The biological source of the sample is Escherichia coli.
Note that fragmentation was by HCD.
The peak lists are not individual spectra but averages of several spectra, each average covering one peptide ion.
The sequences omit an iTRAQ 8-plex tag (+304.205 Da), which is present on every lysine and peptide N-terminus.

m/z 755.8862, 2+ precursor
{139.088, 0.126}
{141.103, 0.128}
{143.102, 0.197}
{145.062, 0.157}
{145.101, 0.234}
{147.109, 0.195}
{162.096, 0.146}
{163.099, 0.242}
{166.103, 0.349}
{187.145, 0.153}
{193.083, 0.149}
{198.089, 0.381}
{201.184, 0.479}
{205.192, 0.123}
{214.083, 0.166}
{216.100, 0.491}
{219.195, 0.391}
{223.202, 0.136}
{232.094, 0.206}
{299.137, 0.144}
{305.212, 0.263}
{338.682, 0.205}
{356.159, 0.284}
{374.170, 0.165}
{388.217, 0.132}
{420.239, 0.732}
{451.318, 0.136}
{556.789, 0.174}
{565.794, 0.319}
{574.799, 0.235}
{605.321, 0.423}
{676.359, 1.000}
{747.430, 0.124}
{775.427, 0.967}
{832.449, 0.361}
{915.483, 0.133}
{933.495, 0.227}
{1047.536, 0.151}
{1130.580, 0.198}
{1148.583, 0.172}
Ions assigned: int GS = 145.062, y2 = 193.083, int TN-H2O = 198.089, int TN = 216.100, y3-H2O = 232.094, cleaved tag = 305.212, int GTNT = 374.170, b1 = 420.239, b3 = 605.321, b4 = 676.359, a5 = 747.430, b5 = 775.427, b6 = 832.449, b7-H2O = 915.483, b7 = 933.495, b8 = 1047.536, b9-H2O = 1130.580, b9 = 1148.583
Proposed sequence: N[+0.9840]GQAVGTNTIGSS
How sure: 99%
PTMs: deamidation on N1
Theoretical neutral mass: 1509.7578 Da
Share of listed intensity explained: 57%
Residues the ladder does not order: G2-Q3, I10-G11